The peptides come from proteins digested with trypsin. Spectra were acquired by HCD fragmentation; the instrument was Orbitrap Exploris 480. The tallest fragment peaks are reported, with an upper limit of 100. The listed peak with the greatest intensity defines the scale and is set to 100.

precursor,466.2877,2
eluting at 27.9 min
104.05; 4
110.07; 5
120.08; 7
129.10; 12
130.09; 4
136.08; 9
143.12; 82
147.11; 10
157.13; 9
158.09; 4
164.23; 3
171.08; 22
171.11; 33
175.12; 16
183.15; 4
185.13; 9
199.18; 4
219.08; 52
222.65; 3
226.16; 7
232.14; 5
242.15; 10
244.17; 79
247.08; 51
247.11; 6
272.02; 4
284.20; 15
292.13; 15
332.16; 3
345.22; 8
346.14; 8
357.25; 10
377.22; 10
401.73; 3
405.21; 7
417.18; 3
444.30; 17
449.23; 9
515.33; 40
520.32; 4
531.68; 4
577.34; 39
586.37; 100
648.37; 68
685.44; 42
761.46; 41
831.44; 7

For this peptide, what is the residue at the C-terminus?
Lysine, symbol K.

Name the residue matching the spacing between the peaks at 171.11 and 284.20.
Observed 113.09, residue mass 113.08, matched to leucine or isoleucine (L/I).

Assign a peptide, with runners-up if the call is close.
1) GLLAGYLPK | 99%

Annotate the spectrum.
147.11 → y1
244.17 → y2
357.25 → y3
520.32 → y4
577.34 → y5
648.37 → y6
761.46 → y7
171.11 → b2
284.20 → b3
129.10 → y1-H2O
130.09 → y1-NH3
226.16 → y2-H2O
143.12 → a2
157.13 → LA-CO internal
185.13 → LA internal
242.15 → LAG internal
292.13 → AGY internal
405.21 → LAGY internal
136.08 → Y immonium
Likely also present: DMVAAVLGR, charge 2, m/z 466.26; its peaks: y1 175.12, y2 232.14, b2 247.08, y3 345.22, b3 346.14, y4 444.30, y5 515.33, y6 586.37, y7 685.44